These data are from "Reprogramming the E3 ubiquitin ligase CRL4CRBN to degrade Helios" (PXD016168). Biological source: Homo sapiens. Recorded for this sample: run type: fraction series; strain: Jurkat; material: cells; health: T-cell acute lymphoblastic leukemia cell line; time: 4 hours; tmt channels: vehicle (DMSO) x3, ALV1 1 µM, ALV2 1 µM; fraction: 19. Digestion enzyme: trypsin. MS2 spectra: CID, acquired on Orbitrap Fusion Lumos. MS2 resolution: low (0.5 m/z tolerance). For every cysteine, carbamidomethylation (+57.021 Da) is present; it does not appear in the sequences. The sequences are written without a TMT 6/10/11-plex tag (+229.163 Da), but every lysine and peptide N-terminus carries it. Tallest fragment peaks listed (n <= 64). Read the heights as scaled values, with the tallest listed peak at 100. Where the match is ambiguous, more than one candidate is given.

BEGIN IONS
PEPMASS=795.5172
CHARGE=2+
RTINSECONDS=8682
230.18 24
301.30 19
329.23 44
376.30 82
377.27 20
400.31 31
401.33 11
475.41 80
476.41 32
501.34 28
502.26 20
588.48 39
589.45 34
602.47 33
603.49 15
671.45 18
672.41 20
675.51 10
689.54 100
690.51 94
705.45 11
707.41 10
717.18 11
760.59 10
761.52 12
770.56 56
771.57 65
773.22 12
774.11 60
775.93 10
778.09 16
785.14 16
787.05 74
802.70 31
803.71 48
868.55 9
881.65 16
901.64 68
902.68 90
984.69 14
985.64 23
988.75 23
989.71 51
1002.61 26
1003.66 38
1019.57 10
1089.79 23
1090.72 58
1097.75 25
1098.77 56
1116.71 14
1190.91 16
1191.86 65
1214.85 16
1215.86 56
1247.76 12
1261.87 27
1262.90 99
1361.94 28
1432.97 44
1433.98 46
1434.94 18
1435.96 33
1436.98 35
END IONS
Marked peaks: 376.30 is y1, 475.41 is y2, 588.48 is y3, 689.54 is y4, 802.70 is y5, 901.64 is y6, 988.75 is y7, 1089.79 is y8, 1190.91 is y9, 1261.87 is y10, 329.23 is b1, 400.31 is b2, 501.34 is b3, 602.47 is b4, 1002.61 is b8, 1214.85 is b10, 671.45 is b5-H2O, 770.56 is b6-H2O, 984.69 is b8-H2O, 1097.75 is b9-H2O, 301.30 is a1, 672.41 is y4-NH3 or b5-NH3, 377.27 is y1 isotope, 401.33 is b2 isotope, 476.41 is y2 isotope, 603.49 is b4 isotope
First choice: VATTSVITIVK
Match confidence: high
Theoretical neutral mass: 1589.0169 Da; Intensity explained: 40%; Bond coverage: 10 of 10; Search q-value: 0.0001; Protein: Transcription factor MafK (MAFK, O60675); Precursor neutral mass: 1589.020 Da; Stretches of unproven order: none